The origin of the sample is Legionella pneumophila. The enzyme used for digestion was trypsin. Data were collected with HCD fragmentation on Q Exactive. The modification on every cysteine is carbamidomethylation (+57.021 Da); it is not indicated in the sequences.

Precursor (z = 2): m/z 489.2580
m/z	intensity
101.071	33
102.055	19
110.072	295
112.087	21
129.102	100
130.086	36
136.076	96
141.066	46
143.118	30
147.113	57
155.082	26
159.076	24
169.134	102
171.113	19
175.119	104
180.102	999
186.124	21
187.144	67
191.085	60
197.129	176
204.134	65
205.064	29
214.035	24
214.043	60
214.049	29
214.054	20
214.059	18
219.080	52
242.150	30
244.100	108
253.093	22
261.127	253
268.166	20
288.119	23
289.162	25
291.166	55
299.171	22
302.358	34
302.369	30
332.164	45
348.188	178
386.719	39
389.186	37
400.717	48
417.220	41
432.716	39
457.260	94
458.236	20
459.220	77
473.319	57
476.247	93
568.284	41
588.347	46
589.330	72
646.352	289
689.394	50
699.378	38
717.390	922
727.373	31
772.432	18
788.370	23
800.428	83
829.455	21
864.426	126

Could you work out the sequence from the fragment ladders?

Converting the precursor at m/z 489.2580 (2+) to neutral mass gives 976.501 Da.

y series, read from the C-terminus, starting from water plus a proton (19.018):
y1 147.113: +128.095 = K
y2 204.134: +57.021 = G
y3 291.166: +87.032 = S
y4 348.188: +57.022 = G
y5 476.247: +128.059 = Q
y6 589.330: +113.083 = L/I
y7 646.352: +57.022 = G
y8 717.390: +71.038 = A
y9 864.426: +147.036 = M(+15.99)
From the final y ion to the full peptide (MH+): 113.08 = L/I

b ions: N-terminus first, starting mass one proton (1.007):
b2 261.127: +260.120 = possibly L/I + M(+15.99), or P + Y
b3 332.164: +71.037 = A
b4 389.186: +57.022 = G

Result: LM[Oxidation]AGLQGSGK, 976.501 Da (calculated). The steps do not tell L from I, so the letters chosen there are not shown by the ladders.

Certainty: confident, 99%
Peak labels:
101.071: Q immonium
129.102: y(1)-H2O+
130.086: y(1)-NH3+
143.118: internal-GL-CO
147.113: y(1)+
171.113: internal-GL
186.124: y(2)-H2O+
191.085: internal-M[Oxidation]A-CO
197.129: b(2)-CH4SO+
204.134: y(2)+
219.080: internal-M[Oxidation]A
242.150: internal-LQ
261.127: b(2)+
268.166: b(3)-CH4SO+
291.166: y(3)+
299.171: internal-GLQ
332.164: b(3)+
348.188: y(4)+
389.186: b(4)+
400.717: y(9)-CH4SO++
432.716: y(9)++
457.260: precursor-CH4SO++
458.236: y(5)-H2O+
459.220: y(5)-NH3+
476.247: y(5)+
589.330: y(6)+
646.352: y(7)+
699.378: y(8)-H2O+
717.390: y(8)+
800.428: y(9)-CH4SO+
864.426: y(9)+